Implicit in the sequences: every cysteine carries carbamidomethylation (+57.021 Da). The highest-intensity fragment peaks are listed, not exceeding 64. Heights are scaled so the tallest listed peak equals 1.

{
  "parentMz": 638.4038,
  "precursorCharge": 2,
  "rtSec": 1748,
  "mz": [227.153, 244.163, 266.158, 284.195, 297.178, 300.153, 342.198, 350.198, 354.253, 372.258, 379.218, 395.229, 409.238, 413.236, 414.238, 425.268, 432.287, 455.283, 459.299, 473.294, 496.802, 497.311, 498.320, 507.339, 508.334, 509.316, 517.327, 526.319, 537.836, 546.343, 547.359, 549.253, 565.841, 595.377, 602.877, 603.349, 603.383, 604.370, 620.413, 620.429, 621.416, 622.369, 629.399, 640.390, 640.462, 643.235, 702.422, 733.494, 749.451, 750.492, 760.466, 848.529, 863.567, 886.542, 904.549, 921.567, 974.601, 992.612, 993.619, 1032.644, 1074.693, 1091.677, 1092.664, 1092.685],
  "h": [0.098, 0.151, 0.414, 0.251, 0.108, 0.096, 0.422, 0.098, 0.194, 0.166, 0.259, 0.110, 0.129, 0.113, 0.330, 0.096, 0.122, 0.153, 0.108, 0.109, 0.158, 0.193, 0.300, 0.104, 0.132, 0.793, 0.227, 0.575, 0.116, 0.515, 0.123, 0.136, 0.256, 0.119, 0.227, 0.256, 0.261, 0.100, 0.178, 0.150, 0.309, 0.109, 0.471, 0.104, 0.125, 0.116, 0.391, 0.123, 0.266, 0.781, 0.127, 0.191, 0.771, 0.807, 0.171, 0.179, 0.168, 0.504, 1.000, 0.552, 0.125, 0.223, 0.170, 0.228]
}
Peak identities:
y2 244.16
y3 372.26
y4 509.32
y6 750.49
y7 863.57
y7++ 432.29
y8 992.61
y8++ 496.80
y9 1091.68
y9++ 546.34
y10++ 602.88
b3 284.20
b4 413.24
b5 526.32
b8 904.55
b9 1032.64
y8-H2O 974.60
y9-NH3++ 537.84
b4-H2O 395.23
b8-H2O 886.54
a5 498.32
parent-H2O++ 629.40
internal KH 266.16
internal LVE 342.20
internal LVEL 455.28
y10++ M+1 603.38
y9 M+1 1092.69
Rank 1: ALVELLKHKPK - 99%
PTMs: none; Molecular formula: C60H106N16O14; Precursor mass error: -11.3 ppm; Explained intensity: 58%; Cleavages seen: 8 of 10; Residues whose order the peaks leave open: L6-K7, P10-K11

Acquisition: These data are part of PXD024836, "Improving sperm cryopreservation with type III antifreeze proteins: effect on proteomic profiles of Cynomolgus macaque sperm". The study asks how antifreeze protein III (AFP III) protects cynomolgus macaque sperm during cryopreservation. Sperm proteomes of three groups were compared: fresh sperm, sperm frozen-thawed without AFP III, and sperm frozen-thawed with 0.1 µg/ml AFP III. Sample conditions: organism: Macaca fascicularis; material: sperm. The peptides come from proteins digested with trypsin. Run on timsTOF Pro.